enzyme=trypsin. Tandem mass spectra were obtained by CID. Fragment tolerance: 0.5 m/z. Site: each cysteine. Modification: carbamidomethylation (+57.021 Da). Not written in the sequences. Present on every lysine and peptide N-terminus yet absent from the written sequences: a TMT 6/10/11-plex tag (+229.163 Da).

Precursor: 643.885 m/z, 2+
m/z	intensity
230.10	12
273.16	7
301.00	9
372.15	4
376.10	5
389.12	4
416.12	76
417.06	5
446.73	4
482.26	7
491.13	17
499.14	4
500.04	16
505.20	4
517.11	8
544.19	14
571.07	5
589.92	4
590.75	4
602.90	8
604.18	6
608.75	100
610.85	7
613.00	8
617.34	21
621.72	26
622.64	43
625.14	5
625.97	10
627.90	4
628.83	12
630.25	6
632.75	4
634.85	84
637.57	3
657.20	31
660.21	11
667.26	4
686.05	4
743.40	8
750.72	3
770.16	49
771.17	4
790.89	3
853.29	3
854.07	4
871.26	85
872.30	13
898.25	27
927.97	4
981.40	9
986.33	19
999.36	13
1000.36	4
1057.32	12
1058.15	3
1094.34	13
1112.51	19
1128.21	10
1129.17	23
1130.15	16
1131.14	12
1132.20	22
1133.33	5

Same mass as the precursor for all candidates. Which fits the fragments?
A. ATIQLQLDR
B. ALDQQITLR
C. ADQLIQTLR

It's C: ADQLIQTLR.

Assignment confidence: confident
Fragment assignments:
389.12: y3
517.11: y4
630.25: y5
743.40: y6
871.26: y7
986.33: y8
301.00: b1
416.12: b2
544.19: b3
657.20: b4
770.16: b5
898.25: b6
999.36: b7
1112.51: b8
499.14: y4-H2O
500.04: y4-NH3
853.29: y7-H2O
981.40: b7-H2O
1094.34: b8-H2O
273.16: a1
634.85: precursor-H2O++
417.06: b2 M+1
771.17: b5 M+1
872.30: y7 M+1
1000.36: b7 M+1